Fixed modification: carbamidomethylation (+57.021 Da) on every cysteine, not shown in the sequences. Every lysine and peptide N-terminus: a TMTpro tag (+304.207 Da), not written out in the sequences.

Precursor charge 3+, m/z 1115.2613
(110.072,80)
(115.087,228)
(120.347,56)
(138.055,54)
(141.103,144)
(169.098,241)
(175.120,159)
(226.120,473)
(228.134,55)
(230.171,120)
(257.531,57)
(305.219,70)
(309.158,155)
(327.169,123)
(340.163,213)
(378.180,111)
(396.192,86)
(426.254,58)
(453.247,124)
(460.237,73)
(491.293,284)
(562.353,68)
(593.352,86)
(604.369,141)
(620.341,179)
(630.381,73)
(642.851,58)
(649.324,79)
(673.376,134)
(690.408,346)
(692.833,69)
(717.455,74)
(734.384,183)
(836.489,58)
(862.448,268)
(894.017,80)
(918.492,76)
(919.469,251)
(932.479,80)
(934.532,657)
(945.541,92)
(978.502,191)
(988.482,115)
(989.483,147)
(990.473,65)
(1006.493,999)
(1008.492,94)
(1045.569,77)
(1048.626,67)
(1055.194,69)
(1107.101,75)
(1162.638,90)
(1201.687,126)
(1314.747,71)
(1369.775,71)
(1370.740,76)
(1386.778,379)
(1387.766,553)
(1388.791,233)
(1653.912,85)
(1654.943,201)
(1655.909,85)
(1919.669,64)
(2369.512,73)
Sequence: WENQGSPQTSLSAPAVPQNLPFPPALHR 90%
Mods: only the fixed ones | Theoretical neutral mass: 3342.7434 Da | Bonds covered: 12 of 27
Fragment ions:
y1+ 175.120
y5+ 593.352
y6+ 690.408
y8+ 934.532
y12+ 1386.778
y15+ 1653.912
b1+ 491.293
b2+ 620.341
b3+ 734.384
b4+ 862.448
b5+ 919.469
b6+ 1006.493
y6-NH3+ 673.376
b6-H2O+ 988.482
b6-NH3+ 989.483
a6+ 978.502
internal AP-CO 141.103
internal AP 169.098
internal PQ 226.120
internal NL 228.134
internal PQT-H2O 309.158
internal PQT 327.169
internal PQN 340.163
internal PQNL 453.247
Imm-H 110.072
cleaved tag 305.219

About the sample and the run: In terms of species, the sample is from Mus musculus. Sample details: material: medial prefrontal cortex. Cleaved with trypsin. What were the spectra measured on? Orbitrap Fusion Lumos.